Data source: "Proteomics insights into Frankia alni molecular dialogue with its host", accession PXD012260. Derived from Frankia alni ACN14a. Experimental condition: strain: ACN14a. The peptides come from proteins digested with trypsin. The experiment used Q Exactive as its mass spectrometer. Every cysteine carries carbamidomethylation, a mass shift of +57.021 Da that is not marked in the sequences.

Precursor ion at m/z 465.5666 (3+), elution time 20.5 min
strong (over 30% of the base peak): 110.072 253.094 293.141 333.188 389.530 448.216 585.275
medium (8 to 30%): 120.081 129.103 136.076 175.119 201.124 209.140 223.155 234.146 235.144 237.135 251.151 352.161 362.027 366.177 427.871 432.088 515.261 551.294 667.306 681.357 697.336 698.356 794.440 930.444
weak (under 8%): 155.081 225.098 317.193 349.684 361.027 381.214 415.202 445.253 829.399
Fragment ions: y1 +R at 175.119, y3 +GT at 333.188, y4 +D at 448.216, y5 +H at 585.275, y5++ at 293.141, y6 +L at 698.356, y6++ at 349.684, y7 +M at 829.399, y7++ at 415.202, y8 +T at 930.444, y9++ +V at 515.261, y10+++ +H at 389.530, y11+++ +D at 427.871, b3 +IDH at 366.177, b6 +VTM at 697.336, a2 at 201.124, internal HV-CO at 209.140, internal LH-CO at 223.155, internal DH-CO at 225.098, internal HV at 237.135, internal LH at 251.151, internal DH at 253.094, internal DHV at 352.161, immonium H at 110.072
Best candidate: IDHVTMLHDGTR, firm, 99%
Mods: none
Mass error: +0.5 ppm
Share of listed intensity explained: 76%
Backbone bonds with an ion: 10 of 11
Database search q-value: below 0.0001
Source protein: Terpene synthesis protein (FRAAL5491, Q0REI6)
Location: 87-98
Observed mass: 1393.678 Da
Stretches of unproven order: G10-T11